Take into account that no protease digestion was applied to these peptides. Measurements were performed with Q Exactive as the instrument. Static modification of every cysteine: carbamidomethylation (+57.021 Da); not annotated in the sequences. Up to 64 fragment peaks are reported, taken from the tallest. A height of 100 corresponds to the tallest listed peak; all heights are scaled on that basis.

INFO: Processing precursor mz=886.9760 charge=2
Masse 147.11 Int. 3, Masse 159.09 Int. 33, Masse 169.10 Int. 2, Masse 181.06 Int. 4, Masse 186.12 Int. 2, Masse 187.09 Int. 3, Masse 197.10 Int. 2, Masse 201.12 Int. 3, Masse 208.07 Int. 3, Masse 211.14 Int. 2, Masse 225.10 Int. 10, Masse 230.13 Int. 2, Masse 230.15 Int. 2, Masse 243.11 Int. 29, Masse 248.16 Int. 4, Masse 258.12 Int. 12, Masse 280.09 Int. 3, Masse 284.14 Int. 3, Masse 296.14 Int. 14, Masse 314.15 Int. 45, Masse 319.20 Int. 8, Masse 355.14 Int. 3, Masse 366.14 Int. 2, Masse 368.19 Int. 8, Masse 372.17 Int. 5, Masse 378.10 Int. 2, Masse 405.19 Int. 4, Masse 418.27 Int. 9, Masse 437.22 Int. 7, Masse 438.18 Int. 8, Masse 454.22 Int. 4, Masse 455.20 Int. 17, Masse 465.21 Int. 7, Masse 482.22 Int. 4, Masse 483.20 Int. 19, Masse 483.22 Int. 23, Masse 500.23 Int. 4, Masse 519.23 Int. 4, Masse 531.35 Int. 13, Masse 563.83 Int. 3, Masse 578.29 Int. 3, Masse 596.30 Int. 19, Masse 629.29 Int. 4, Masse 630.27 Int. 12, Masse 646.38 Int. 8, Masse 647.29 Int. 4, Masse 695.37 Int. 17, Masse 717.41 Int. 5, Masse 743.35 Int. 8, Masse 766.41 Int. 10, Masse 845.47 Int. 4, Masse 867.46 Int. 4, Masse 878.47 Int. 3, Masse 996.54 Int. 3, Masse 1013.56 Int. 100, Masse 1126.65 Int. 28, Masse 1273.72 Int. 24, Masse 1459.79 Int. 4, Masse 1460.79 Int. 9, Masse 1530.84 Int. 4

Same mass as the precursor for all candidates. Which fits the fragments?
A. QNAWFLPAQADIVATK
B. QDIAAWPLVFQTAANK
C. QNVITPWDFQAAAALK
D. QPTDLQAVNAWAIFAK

Option A.

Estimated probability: 90%
Fragment annotation:
mz,ion
1013.56,y10
314.15,b3
159.09,imm W
243.11,b2
1126.65,y11
1273.72,y12
483.22,internal PAQAD
483.20,b4-NH3
596.30,internal PAQADI
296.14,b3-H2O
531.35,y5
258.12,internal AW
630.27,b5-NH3
225.10,b2-H2O
418.27,y4
743.35,b6-NH3
646.38,y6
368.19,internal PAQA
319.20,y3
372.17,internal NAW
717.41,y7
647.29,b5
1459.79,y13
248.16,y2
845.47,y8
629.29,b5-H2O
405.19,internal AWF
1530.84,y14
519.23,internal NAWF
500.23,b4
482.22,b4-H2O
996.54,y10-NH3
563.83,y11++
147.11,y1
230.15,y2-H2O
230.13,internal AW-CO
211.14,internal LP
169.10,internal PA